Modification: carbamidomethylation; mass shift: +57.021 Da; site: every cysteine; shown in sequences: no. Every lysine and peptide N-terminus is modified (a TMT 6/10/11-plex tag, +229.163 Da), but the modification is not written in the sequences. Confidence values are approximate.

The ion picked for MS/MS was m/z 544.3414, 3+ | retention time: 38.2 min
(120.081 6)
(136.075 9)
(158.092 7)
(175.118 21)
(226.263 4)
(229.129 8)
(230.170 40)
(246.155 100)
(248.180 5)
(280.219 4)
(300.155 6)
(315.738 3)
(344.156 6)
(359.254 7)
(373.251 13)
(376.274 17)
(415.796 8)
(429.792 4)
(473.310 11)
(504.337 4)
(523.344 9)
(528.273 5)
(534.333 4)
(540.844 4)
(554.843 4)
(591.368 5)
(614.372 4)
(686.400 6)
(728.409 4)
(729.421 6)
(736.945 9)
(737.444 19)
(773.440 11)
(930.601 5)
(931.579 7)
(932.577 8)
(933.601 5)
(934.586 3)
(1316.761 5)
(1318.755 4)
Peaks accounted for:
ion	m/z
y1	376.274
y2	523.344
y3	686.400
y4	773.440
b3 2+	373.251
b4 2+	429.792
b5 2+	473.310
b6 2+	554.843
F immonium	120.081
Y immonium	136.075
tag ion	230.170
Candidates, best first:
- KASISYFK (99%)
Modified residues: only the fixed ones
Chemical formula: C69[13C]12H130N13[15N]3O18
Intensity explained: 32%
Protein's organism: Homo sapiens
Neutral mass: 1630.002 Da
Stretches of unproven order: K1-S3

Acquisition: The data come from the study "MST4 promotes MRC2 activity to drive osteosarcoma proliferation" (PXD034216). The biological material was derived from Homo sapiens. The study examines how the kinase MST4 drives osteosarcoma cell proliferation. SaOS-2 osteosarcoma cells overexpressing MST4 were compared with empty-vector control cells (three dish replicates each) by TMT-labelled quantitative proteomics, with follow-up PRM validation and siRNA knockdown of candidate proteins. Sample conditions: strain: SaOS-2; material: osteosarcoma cells; tmt mix: MST4 overexpression and empty vector control, three replicates each. enzyme=trypsin. These are HCD spectra acquired on Orbitrap Fusion.